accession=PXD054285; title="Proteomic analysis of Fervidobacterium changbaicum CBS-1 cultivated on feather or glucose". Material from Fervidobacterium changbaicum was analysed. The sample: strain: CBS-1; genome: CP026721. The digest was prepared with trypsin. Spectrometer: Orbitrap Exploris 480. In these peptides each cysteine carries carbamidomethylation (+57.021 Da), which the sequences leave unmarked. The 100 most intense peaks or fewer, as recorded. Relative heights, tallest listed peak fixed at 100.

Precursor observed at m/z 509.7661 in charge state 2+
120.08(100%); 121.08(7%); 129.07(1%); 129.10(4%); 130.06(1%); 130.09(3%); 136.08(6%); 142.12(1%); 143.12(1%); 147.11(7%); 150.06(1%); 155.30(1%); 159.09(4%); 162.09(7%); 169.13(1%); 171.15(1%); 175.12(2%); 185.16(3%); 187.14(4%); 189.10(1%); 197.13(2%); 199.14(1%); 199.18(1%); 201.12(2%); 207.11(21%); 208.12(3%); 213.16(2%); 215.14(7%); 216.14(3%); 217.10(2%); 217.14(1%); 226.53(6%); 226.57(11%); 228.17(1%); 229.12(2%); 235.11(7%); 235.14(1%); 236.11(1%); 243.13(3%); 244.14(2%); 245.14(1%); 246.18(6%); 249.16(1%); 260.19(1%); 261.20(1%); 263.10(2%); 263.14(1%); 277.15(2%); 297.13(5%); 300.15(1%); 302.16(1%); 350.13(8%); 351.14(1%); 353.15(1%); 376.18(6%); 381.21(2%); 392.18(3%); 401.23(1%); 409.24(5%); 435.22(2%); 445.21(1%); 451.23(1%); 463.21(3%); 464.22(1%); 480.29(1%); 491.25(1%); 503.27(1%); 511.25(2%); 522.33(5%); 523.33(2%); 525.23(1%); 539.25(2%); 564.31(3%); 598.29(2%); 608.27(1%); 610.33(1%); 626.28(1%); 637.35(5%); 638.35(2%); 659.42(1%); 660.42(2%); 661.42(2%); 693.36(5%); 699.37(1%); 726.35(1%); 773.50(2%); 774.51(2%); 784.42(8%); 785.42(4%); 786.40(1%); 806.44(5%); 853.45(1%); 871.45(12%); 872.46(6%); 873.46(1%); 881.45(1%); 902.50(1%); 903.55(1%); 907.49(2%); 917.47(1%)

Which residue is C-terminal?
Lysine, symbol K.

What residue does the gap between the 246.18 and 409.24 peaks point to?
The gap amounts to 163.06; the matching residue is tyrosine (Y) at residue mass 163.06.

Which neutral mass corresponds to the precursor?
Applying (m/z − 1.00728) × 2 yields 1017.518 Da.

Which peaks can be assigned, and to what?
147.11  y1
246.18  y2
409.24  y3
522.33  y4
637.35  y5
784.42  y6
871.45  y7
235.11  b2
129.10  y1-H2O
130.09  y1-NH3
228.17  y2-H2O
853.45  y7-H2O
217.10  b2-H2O
207.11  a2
201.12  internal DL-CO
229.12  internal DL
249.16  internal LY-CO
263.10  internal FD
263.14  internal YV
277.15  internal LY
350.13  internal SFD
376.18  internal FDL
392.18  internal DLY
463.21  internal SFDL
491.25  internal DLYV
539.25  internal FDLY
120.08  imm(F)
136.08  imm(Y)
121.08  imm(F) isotope
208.12  a2 isotope
236.11  b2 isotope
351.14  internal SFD isotope
523.33  y4 isotope
638.35  y5 isotope
785.42  y6 isotope
872.46  y7 isotope
873.46  y7 2nd isotope

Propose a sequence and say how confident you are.
  FSFDLYVK	0.99

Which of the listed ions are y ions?
y1, y2, y3, y4, y5, y6 and y7.

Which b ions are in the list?
b2.

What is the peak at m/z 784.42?
m/z 784.42 is identified as y6, representing the last 6 residues (FDLYVK), charge 1+.

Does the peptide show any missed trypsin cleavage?
None.